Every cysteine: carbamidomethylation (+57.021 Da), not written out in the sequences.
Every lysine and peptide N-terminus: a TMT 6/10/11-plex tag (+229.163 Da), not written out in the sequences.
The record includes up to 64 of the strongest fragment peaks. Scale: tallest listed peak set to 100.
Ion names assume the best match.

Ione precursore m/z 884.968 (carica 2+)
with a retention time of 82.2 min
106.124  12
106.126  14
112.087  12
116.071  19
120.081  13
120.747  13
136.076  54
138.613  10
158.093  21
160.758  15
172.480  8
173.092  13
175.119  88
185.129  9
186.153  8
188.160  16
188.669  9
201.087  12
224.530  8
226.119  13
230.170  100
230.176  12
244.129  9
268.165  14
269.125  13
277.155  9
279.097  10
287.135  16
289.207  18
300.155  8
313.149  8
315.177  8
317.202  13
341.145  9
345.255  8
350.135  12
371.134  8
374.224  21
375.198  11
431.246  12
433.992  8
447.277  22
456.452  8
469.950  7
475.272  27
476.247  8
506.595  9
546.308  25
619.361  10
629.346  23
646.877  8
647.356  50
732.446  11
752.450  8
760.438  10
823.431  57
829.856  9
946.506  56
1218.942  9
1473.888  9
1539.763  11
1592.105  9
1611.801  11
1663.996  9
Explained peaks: 175.119: y1 | 375.198: y3 | 476.247: y4 | 823.431: y7 | 317.202: b1 | 374.224: b2 | 475.272: b3 | 546.308: b4 | 647.356: b5 | 760.438: b6 | 946.506: b8 | 158.093: y1-NH3 | 287.135: y2-NH3 | 629.346: b5-H2O | 289.207: a1 | 447.277: a3 | 619.361: a5 | 732.446: a6 | 173.092: internal-TA | 185.129: internal-IA | 201.087: internal-AE | 226.119: internal-ATA-H2O | 244.129: internal-ATA | 277.155: internal-YL | 279.097: internal-DY | 300.155: internal-IAD | 350.135: internal-ADY | 112.087: imm R-NH3 | 136.076: imm Y | 230.170: cleaved tag
Plausible peptides:
1. SGTATIADYLATAER | very high, 99%
Modifications: only the fixed ones
Chemical formula: C73[13C]4H126N19[15N]O27
Bond coverage: 10 of 14
From protein: Misexpression suppressor of ras 6, isoform B (MESR6, M9PI97)
Residues: 313-327
Species: Drosophila melanogaster
Measured neutral mass: 1767.921 Da
Order not fixed by the main ion series: A7-D8, Y9-A11, A13-E14

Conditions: Material from Drosophila melanogaster was analysed. Sample conditions: material: whole embryos; time: 3-5 h after egg laying (post-MZT); extract: iPOND streptavidin pull-down of EdU-labelled nascent chromatin; multiplexed conditions: EdU pulse and thymidine chase replicates. The digestion used trypsin. Method used for fragmentation: HCD.